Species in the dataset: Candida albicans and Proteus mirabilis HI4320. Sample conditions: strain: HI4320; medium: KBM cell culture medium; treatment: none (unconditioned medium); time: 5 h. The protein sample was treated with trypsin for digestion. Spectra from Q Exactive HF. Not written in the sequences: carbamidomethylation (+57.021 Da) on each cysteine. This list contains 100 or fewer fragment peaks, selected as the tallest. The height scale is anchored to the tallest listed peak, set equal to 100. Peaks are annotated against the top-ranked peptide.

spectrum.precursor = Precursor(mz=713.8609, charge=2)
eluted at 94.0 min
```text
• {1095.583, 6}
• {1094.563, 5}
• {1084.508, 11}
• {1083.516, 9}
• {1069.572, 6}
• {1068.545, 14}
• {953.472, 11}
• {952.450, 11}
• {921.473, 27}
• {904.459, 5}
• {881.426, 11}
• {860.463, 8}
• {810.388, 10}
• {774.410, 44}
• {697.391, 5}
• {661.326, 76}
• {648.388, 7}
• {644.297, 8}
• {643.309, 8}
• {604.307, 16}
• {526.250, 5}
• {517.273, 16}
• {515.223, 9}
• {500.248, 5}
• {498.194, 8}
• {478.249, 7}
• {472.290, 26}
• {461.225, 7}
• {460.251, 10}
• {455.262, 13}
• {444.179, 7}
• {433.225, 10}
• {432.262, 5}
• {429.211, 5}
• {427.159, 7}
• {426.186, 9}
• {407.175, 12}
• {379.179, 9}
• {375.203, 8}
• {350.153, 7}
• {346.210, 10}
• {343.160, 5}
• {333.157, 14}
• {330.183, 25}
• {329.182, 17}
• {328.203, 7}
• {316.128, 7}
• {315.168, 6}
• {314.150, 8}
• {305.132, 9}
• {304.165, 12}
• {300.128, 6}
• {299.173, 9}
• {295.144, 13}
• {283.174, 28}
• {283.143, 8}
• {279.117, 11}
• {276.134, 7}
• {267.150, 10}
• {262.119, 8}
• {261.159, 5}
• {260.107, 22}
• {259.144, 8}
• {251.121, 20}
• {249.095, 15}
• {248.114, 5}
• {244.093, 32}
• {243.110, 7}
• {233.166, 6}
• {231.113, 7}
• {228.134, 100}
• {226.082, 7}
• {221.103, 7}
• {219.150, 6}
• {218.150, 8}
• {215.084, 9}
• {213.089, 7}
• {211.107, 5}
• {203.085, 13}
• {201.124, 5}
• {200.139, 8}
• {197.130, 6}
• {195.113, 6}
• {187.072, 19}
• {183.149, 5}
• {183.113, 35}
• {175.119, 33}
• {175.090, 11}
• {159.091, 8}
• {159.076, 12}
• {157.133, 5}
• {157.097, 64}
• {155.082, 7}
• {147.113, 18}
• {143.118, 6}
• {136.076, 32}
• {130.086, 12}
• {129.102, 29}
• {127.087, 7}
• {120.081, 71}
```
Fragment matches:
  147.113 y1
  218.150 y2
  346.210 y3
  460.251 y4
  517.273 y5
  604.307 y6
  661.326 y7
  774.410 y8
  921.473 y9
  1068.545 y10
  157.097 b2
  228.134 b3
  130.086 y1-NH3
  201.124 y2-NH3
  329.182 y3-NH3
  500.248 y5-NH3
  643.309 y7-H2O
  644.297 y7-NH3
  904.459 y9-NH3
  129.102 a2
  200.139 a3
  175.090 internal AM-CO
  203.085 internal AM
  233.166 internal FL-CO
  243.110 internal NQ
  251.121 internal MF-CO
  260.107 internal GAM
  261.159 internal FL
  267.150 internal FF-CO
  279.117 internal MF
  295.144 internal FF
  300.128 internal GNQ
  315.168 internal LGSG
  316.128 internal GSGN
  350.153 internal AMF
  407.175 internal GAMF
  426.186 internal MFF
  120.081 F immonium
Match: VGAMFFLGSGNQAK (firm, 99%)
PTMs: none
Molecular formula: C64H99N17O18S
Calculated monoisotopic mass: 1425.7075 Da
Intensity explained: 53%
Bonds covered: 12 of 13
Order taken from the database: V1-G2